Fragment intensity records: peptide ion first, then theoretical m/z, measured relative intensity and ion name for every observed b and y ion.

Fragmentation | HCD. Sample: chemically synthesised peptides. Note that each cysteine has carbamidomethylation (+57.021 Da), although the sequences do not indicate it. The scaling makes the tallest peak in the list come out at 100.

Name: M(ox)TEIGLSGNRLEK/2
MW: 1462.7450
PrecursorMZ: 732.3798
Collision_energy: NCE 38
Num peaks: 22
147.113 7 y1+
249.090 77 b2+
276.155 2 y2+
378.133 37 b3+
389.239 2 y3+
458.764 1 y8++
487.275 4 y9++
491.217 2 b4+
543.817 4 y10++
545.341 2 y4+
548.238 1 b5+
608.338 2 y11++
658.862 2 y12++
659.383 3 y5+
716.405 17 y6+
803.437 46 y7+
916.521 18 y8+
973.543 100 y9+
1086.627 38 y10+
1188.604 2 b11+
1215.669 18 y11+
1316.717 5 y12+

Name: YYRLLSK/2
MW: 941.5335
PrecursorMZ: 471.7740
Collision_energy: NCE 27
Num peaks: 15
147.113 80 y1+
234.145 100 y2+
298.663 2 b4++
327.134 7 b2+
347.229 9 y3+
355.205 3 b5++
390.242 12 y6++
398.721 5 b6++
460.313 8 y4+
483.235 18 b3+
596.319 16 b4+
616.414 25 y5+
709.403 79 b5+
779.477 25 y6+
796.435 65 b6+

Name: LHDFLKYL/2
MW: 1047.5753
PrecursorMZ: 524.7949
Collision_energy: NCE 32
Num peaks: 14
132.102 17 y1+
251.150 100 b2+
295.165 46 y2+
366.177 34 b3+
423.260 28 y3+
459.248 17 b7++
468.253 85 y7++
513.246 47 b4+
536.344 6 y4+
626.330 35 b5+
683.413 6 y5+
754.425 7 b6+
798.440 29 y6+
935.499 8 y7+

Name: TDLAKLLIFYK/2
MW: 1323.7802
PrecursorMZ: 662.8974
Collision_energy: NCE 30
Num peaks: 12
147.113 84 y1+
217.082 26 b2+
310.176 31 y2+
330.166 41 b3+
457.245 31 y3+
554.860 100 y9++
612.374 37 y10++
683.413 33 y5+
755.466 30 b7+
796.497 35 y6+
924.592 40 y7+
995.629 44 y8+

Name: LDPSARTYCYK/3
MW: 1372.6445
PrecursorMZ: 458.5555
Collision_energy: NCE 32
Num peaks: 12
147.113 14 y1+
229.118 16 b2+
310.176 9 y2+
470.207 4 y3+
481.232 5 y7++
524.748 29 y8++
573.274 100 y9++
630.788 6 y10++
633.270 1 y4+
734.318 1 y5+
961.456 2 y7+
1048.488 5 y8+

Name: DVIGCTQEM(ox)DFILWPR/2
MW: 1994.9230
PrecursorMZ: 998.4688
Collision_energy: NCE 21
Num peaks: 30
175.119 2 y1+
215.103 7 b2+
272.172 100 y2+
328.187 4 b3+
385.208 4 b4+
458.251 62 y3+
545.239 5 b5+
571.335 28 y4+
646.286 3 b6+
684.419 9 y5+
726.353 2 y11++
774.345 4 b7+
806.368 5 y12++
831.488 4 y6+
834.879 24 y13++
891.421 37 y14++
903.388 5 b8+
946.515 6 y7+
1050.423 3 b9+
1093.550 6 y8+
1165.450 2 b10+
1222.593 10 y9+
1312.518 7 b11+
1350.651 8 y10+
1425.603 16 b12+
1451.699 11 y11+
1538.687 23 b13+
1611.729 4 y12+
1668.751 10 y13+
1724.766 26 b14+

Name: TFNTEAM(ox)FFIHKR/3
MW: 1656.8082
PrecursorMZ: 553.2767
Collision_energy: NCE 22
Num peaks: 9
175.119 2 y1+
249.123 21 b2+
363.166 1 b3+
464.214 2 b4+
533.287 5 y8++
597.808 6 y9++
648.332 17 y10++
705.353 100 y11++
778.888 5 y12++

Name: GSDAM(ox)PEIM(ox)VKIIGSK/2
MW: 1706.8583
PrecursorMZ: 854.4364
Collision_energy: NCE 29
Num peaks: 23
147.113 6 y1+
234.145 4 y2+
260.088 16 b3+
291.166 20 y3+
331.125 31 b4+
404.250 16 y4+
478.160 36 b5+
517.334 8 y5+
615.860 38 y11++
645.429 8 y6+
689.378 12 y12++
704.256 3 b7+
724.896 6 y13++
744.498 7 y7+
782.410 7 y14++
817.340 3 b8+
825.926 3 y15++
891.533 11 y8+
1004.617 10 y9+
1133.660 3 y10+
1230.713 100 y11+
1377.748 3 y12+
1417.707 6 b13+

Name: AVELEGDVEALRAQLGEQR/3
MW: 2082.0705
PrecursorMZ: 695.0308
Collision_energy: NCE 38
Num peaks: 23
171.113 92 b2+
175.119 31 y1+
245.124 2 y4++
300.155 48 b3+
303.178 53 y2+
413.239 4 b4+
432.220 1 y3+
479.265 7 y8++
489.242 13 y4+
535.807 6 y9++
571.325 37 y10++
602.326 9 y5+
635.847 24 y11++
685.381 100 y12++
730.384 7 y6+
741.383 2 b14++
742.894 13 y13++
771.405 94 y14++
801.421 23 y7+
835.926 80 y15++
892.469 50 y16++
956.990 44 y17++
1481.759 3 b14+

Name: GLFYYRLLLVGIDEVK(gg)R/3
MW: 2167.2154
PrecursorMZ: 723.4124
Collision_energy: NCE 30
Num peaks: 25
171.113 10 b2+
175.119 16 y1+
318.181 8 b3+
380.701 6 y5++
417.257 17 y2+
437.243 9 y6++
465.754 10 y7++
513.792 8 b8++
515.288 9 y8++
516.325 20 y3+
570.334 7 b9++
645.368 30 y4+
760.395 100 y5+
844.496 14 y13++
873.479 18 y6+
913.493 17 b7+
926.028 35 y14++
930.500 94 y7+
999.562 39 y15++
1026.577 28 b8+
1029.569 23 y8+
1139.661 40 b9+
1142.653 10 y9+
1238.730 17 b10+
1295.751 19 b11+

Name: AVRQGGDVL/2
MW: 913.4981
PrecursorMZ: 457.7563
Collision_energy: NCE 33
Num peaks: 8
132.102 16 y1+
231.170 2 y2+
327.214 3 b3+
342.675 3 b7++
569.315 3 b6+
684.342 100 b7+
744.400 3 y7+
783.411 10 b8+

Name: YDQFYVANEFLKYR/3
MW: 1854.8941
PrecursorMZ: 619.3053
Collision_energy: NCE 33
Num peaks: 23
175.119 18 y1+
279.098 38 b2+
338.182 26 y2+
363.719 5 y5++
407.156 36 b3+
428.240 5 y6++
466.277 33 y3+
485.261 23 y7++
520.780 79 y8++
554.225 15 b4+
570.314 59 y9++
579.361 28 y4+
651.846 56 y10++
725.380 36 y11++
726.430 41 y5+
789.409 10 y12++
846.923 13 y13++
855.472 26 y6+
969.515 44 y7+
1040.552 100 y8+
1139.621 44 y9+
1302.684 18 y10+
1449.753 3 y11+

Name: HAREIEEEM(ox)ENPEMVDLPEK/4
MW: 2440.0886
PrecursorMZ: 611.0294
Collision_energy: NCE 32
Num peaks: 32
147.113 13 y1+
209.103 6 b2+
276.155 4 y2+
350.697 2 y6++
368.690 5 b6++
373.208 88 y3+
381.170 10 b9+++
416.218 2 y7++
424.184 2 b10+++
433.212 23 b7++
462.198 8 b11+++
486.292 38 y4+
494.247 4 b4+
494.549 5 b12+++
497.733 70 b8++
529.265 41 y9++
571.251 86 b9++
601.319 35 y5+
607.331 8 b5+
635.772 49 b10++
692.794 100 b11++
700.388 37 y6+
736.374 13 b6+
805.841 15 b13++
831.428 72 y7+
865.416 16 b7+
871.361 1 b14++
960.471 15 y8+
994.459 19 b8+
1057.523 26 y9+
1141.494 2 b9+
1270.537 2 b10+

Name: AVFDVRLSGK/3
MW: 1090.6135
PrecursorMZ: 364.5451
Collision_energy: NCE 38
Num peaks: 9
147.113 61 y1+
171.113 33 b2+
204.134 36 y2+
291.166 30 y3+
330.214 31 y6++
404.250 17 y4+
560.352 27 y5+
659.420 100 y6+
774.447 81 y7+